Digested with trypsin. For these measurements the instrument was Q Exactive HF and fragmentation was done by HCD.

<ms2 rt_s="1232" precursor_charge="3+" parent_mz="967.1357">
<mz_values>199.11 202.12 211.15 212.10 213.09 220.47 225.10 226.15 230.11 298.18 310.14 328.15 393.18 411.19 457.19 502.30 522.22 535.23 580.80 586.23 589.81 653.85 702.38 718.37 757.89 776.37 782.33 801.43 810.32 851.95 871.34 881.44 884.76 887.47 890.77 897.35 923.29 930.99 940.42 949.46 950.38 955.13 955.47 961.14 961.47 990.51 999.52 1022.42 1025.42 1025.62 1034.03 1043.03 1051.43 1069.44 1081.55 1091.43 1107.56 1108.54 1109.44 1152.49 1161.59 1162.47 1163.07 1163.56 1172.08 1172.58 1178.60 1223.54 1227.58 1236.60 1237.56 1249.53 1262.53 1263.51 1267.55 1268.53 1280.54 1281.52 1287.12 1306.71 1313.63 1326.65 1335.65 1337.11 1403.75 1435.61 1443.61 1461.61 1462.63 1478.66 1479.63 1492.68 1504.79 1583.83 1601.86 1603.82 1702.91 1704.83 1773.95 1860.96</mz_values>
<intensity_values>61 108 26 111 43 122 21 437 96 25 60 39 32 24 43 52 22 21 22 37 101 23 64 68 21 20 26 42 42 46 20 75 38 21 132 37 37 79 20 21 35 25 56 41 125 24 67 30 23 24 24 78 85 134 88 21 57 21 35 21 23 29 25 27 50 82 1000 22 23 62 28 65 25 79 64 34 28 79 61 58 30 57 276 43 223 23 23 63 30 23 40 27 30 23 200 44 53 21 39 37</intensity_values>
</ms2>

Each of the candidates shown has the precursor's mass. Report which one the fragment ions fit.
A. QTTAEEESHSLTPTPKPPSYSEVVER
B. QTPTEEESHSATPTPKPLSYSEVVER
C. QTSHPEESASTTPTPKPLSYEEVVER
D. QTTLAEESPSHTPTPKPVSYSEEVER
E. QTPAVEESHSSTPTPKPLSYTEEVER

B (QTPTEEESHSATPTPKPLSYSEVVER). Matched b and y ions: 6 for A, 28 for B, 4 for C, 3 for D and 4 for E.

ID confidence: 0.99
Explained peaks:
199.11	internal-TP
202.12	y3²⁺
211.15	internal-PL
212.10	b2-H2O
213.09	b2-NH3
225.10	internal-SH
226.15	internal-PK
230.11	b2
298.18	internal-PLS
310.14	b3-NH3
328.15	internal-PTE
411.19	b4-NH3
457.19	internal-PTEE
502.30	y4
580.80	y10-H2O²⁺
586.23	internal-PTEEE
589.81	y10²⁺
653.85	y11²⁺
702.38	y12²⁺
718.37	y6
801.43	y14²⁺
851.95	y15²⁺
881.44	y7
887.47	y16²⁺
930.99	y17²⁺
961.47	parent-NH3³⁺
990.51	y18-H2O²⁺
999.52	y18²⁺
1034.03	y19-H2O²⁺
1043.03	y19²⁺
1081.55	y9
1107.56	y20²⁺
1109.44	b10-NH3
1161.59	y10-NH3
1163.07	y21-H2O²⁺
1163.56	y21-NH3²⁺
1172.08	y21²⁺
1172.58	y21²⁺+i
1178.60	y10
1227.58	y22-H2O²⁺
1236.60	y22²⁺
1280.54	b12-H2O
1281.52	b12-NH3
1287.12	y23²⁺
1306.71	y11
1326.65	y24-H2O²⁺
1335.65	y24²⁺
1403.75	y12
1479.63	b14-NH3
1504.79	y13
1583.83	y14-H2O
1601.86	y14
1702.91	y15
1773.95	y16
1860.96	y17